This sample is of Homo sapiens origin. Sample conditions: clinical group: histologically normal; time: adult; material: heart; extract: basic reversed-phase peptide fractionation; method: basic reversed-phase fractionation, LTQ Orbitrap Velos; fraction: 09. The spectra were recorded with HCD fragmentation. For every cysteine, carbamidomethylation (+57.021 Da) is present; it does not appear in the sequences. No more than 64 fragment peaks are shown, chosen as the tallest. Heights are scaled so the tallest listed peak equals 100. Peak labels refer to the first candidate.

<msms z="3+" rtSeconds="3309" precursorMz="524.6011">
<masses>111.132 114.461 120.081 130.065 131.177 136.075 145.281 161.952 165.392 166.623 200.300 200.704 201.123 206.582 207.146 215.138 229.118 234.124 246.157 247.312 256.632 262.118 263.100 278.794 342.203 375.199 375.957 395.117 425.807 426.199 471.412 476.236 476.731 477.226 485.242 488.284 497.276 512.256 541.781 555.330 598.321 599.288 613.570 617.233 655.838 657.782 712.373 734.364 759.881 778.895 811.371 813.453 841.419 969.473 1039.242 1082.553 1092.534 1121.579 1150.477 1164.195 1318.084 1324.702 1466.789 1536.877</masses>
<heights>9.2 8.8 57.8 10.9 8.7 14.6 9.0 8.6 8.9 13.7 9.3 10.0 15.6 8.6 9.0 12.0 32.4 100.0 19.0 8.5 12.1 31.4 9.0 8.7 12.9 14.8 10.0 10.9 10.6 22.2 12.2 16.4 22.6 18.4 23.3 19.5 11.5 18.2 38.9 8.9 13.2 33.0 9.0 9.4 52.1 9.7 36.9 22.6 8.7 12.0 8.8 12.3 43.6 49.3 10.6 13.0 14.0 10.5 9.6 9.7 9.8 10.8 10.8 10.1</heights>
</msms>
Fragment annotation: imm(F) 120.081, LS internal 201.123, DL internal 229.118, a2+ 234.124, y2+ 246.157, y4++ 256.632, b2+ 262.118, FD internal 263.100, DLI internal 342.203, y3+ 375.199, y8-H2O++ 476.236, y8-NH3++ 476.731, y8++ 485.242, y4+ 512.256, y9++ 541.781, y10++ 598.321, y5+ 599.288, y11++ 655.838, y6+ 712.373, y7+ 841.419, y8+ 969.473, y9+ 1082.553
Candidate peptides:
1. NFDLIQELSHEAR (firm)
Modifications: none
Monoisotopic mass: 1570.7740 Da
Precursor mass error: +4.8 ppm
Share of listed intensity explained: 59%
Bonds covered: 10 of 12
Order not shown by the fragments: N1-F2, A12-R13